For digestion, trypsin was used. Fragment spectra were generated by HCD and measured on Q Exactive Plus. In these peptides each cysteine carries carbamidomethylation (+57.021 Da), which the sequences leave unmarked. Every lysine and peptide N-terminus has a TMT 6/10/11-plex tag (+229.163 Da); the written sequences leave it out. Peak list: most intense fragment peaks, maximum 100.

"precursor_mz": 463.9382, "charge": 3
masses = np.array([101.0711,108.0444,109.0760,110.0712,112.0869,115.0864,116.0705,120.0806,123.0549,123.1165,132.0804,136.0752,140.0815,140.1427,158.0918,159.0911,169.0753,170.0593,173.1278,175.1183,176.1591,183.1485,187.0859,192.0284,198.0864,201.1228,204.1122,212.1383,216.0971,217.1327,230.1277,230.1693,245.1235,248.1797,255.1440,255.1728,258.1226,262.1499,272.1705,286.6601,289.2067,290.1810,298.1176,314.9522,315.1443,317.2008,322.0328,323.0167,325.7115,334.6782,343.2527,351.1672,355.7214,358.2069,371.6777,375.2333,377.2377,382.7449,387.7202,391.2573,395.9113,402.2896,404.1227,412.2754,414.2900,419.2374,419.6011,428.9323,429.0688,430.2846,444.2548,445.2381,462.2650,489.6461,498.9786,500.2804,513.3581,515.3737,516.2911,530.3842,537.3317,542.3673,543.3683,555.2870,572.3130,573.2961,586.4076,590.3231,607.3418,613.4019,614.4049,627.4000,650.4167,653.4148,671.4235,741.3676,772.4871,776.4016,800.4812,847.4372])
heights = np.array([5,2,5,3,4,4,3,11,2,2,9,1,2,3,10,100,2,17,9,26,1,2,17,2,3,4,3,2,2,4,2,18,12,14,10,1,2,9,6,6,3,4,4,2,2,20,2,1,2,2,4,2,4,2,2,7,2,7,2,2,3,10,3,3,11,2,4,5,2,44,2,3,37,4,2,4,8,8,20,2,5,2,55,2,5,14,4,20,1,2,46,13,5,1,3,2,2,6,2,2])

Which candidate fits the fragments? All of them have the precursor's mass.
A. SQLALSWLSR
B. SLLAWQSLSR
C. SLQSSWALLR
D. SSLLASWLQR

B fits best. b and y ions that find a matching peak: 4 for A, 12 for B, 3 for C and 2 for D.

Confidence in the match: secure
Fragment matches:
W immonium 159.0911
b3 543.3683
b4 614.4049
b2 430.2846
y4 462.2650
y1 175.1183
y5 590.3231
b1 317.2008
whole tag 230.1693
y5-NH3 573.2961
y2-NH3 245.1235
a2 402.2896
y1-NH3 158.0918
y2 262.1499
internal-SL-CO 173.1278
a3 515.3737
y3 375.2333
y5-H2O++ 286.6601
y6 776.4016
y5-H2O 572.3130
Q immonium 101.0711
R-NH3 immonium 112.0869
internal-SL 201.1228
a4 586.4076
internal-QS-H2O 198.0864
y4-NH3 445.2381
b2-H2O 412.2754
a1 289.2067
internal-AW 258.1226
y4-H2O 444.2548
internal-AW-CO 230.1277
b5 800.4812
internal-QS 216.0971
a5 772.4871
internal-WQ 315.1443
y3-NH3 358.2069
y7 847.4372